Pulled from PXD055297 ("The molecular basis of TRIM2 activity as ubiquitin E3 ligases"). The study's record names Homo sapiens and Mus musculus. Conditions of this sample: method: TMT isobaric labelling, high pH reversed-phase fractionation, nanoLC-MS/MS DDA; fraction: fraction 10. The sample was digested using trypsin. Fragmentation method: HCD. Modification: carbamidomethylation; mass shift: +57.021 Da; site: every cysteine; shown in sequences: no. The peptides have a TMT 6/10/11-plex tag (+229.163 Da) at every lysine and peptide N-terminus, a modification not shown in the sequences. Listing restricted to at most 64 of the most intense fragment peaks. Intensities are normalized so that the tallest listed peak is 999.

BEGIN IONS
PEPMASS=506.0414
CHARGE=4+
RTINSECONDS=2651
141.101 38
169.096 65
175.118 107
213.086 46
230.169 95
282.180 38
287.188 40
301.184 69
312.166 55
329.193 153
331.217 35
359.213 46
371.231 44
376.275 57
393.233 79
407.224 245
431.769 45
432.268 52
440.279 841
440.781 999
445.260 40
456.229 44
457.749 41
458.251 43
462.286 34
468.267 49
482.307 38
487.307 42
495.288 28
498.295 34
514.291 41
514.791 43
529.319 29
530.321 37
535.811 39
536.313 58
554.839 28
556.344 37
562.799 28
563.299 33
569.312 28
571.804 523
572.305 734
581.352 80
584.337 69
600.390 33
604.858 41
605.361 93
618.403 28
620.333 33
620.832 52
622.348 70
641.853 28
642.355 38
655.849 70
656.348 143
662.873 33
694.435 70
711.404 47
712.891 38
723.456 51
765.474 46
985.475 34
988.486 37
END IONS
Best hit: TNRPDTLDPALLRPGR
Estimated confidence: firm
Runners-up: none close
Formula: C84[13C]4H150N27[15N]O26; Theoretical neutral mass: 2020.1381 Da; Precursor error: -0.8 ppm; Cleavage: one end was not made by the enzyme; Order not fixed by the main ion series: P4-D5, L11-R13, P14-G15
Matched peaks:
* 440.279 = y8^2+
* 572.305 = b8^2+ iso1
* 571.804 = b8^2+
* 407.224 = b5^2+
* 329.193 = y3
* 175.118 = y1
* 230.169 = tag ion
* 581.352 = y5-17
* 655.849 = b10^2+
* 694.435 = y6-17
* 584.337 = b3-17
* 301.184 = b3^2+
* 169.096 = int. PA
* 312.166 = y3-17
* 468.267 = y4-17
* 765.474 = y7-17
* 213.086 = int. PD
* 431.769 = y8-17^2+
* 458.251 = b6^2+ iso1
* 514.791 = b7^2+ iso1
* 604.858 = y11^2+
* 457.749 = b6^2+
* 514.291 = b7^2+
* 445.260 = b2
* 282.180 = int. PAL
* 141.101 = int. PA-28
* 331.217 = b1
* 620.333 = b9^2+
* 563.299 = b8-18^2+ iso1
* 562.799 = b8-18^2+